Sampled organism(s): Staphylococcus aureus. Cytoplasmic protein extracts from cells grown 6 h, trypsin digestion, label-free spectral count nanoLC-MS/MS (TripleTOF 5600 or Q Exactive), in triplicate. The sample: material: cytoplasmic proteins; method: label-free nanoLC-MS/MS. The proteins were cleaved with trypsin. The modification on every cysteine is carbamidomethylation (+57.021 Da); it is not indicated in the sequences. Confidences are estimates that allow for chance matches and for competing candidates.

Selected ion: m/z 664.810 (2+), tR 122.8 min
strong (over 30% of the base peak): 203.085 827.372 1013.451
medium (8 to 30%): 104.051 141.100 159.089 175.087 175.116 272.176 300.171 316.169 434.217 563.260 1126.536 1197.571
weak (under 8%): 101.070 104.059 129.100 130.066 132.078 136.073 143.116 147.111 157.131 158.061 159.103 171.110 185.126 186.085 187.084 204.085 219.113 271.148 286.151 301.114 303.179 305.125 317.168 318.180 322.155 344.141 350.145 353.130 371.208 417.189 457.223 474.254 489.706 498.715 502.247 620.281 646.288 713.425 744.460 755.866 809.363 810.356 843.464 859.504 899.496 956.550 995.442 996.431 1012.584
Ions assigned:
303.179,y(2) +QR
434.217,y(3) +M
563.260,y(4) +E
827.372,y(6) +YT
1013.451,y(7) +W
1126.536,y(8) +L
1197.571,y(9) +A
203.085,b(2) +MA
316.169,b(3) +L
502.247,b(4) +W
286.151,y(2)-NH3
417.189,y(3)-NH3
809.363,y(6)-H2O
995.442,y(7)-H2O
996.431,y(7)-NH3
498.715,y(7)-NH3++
175.087,a(2)
474.254,a(4)
185.126,int. AL
272.176,int. LW-CO
300.171,int. LW
371.208,int. ALW
101.070,immonium Q
104.051,immonium M
136.073,immonium Y
159.089,immonium W
Top hit: MALWYTEMQR
ID confidence: 99%
Other candidates: n/a
Modified residues: none
Intensity explained: 79%
Backbone bonds with an ion: 7 of 9
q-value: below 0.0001
Neutral mass: 1327.605 Da
Residues whose order the peaks leave open: Y5-T6, Q9-R10